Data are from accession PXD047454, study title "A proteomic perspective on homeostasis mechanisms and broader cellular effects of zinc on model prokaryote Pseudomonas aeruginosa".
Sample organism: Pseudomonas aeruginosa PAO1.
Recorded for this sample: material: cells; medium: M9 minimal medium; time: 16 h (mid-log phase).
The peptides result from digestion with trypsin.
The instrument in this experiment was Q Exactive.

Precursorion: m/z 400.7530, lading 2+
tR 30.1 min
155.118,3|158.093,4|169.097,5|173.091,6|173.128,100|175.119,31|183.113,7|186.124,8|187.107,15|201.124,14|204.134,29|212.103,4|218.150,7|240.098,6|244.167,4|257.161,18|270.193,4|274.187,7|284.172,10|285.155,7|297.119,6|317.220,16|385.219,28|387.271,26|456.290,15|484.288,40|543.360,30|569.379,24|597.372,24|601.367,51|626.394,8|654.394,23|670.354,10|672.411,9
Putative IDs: {"IRDVIGK": "near certain"}
Formula: C35H65N11O10 | Monoisotopic mass: 799.4916 Da | Error: -0.2 ppm | Matched intensity: 39% | Cleavages seen: 5 of 6 | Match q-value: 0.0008 | Order taken from the database: I1-R2
Fragment assignments: 186.124 -> y2-H2O+, 187.107 -> y2-NH3+, 204.134 -> y2+, 270.193 -> b2+, 317.220 -> y3+, 385.219 -> b3+, 456.290 -> a4+, 484.288 -> b4+, 569.379 -> a5+, 597.372 -> b5+, 626.394 -> a6+, 654.394 -> b6+